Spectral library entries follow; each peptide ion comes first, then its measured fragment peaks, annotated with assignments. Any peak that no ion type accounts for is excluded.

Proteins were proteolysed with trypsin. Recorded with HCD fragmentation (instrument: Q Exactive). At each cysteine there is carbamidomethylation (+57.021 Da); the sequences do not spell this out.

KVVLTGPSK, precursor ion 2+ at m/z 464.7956
[129.102,100] (y1-H2O), [130.086,5] (y1-NH3), [147.113,9] (y1), [155.081,2] (internal GP), [185.091,2] (internal PS), [185.164,1] (internal VL-CO),
[199.144,2] (internal VV), [200.174,3] (a2), [210.160,4] (b2-H2O), [211.144,8] (b2-NH3), [213.160,1] (internal VL), [216.134,2] (y2-H2O),
[228.170,6] (b2), [234.144,4] (y2), [299.242,1] (a3), [309.227,2] (b3-H2O), [310.212,2] (b3-NH3), [312.226,1] (internal VVL),
[313.187,5] (y3-H2O), [327.239,3] (b3), [331.197,15] (y3), [343.160,2] (internal TGPS), [388.218,27] (y4), [412.330,1] (a4),
[440.321,2] (b4), [456.285,5] (precursor-NH3^2+), [471.255,4] (y5-H2O), [489.266,33] (y5), [584.336,2] (y6-H2O), [602.350,24] (y6),
[701.418,61] (y7), [782.477,3] (b8), [800.487,26] (y8)
Est. probability: 99%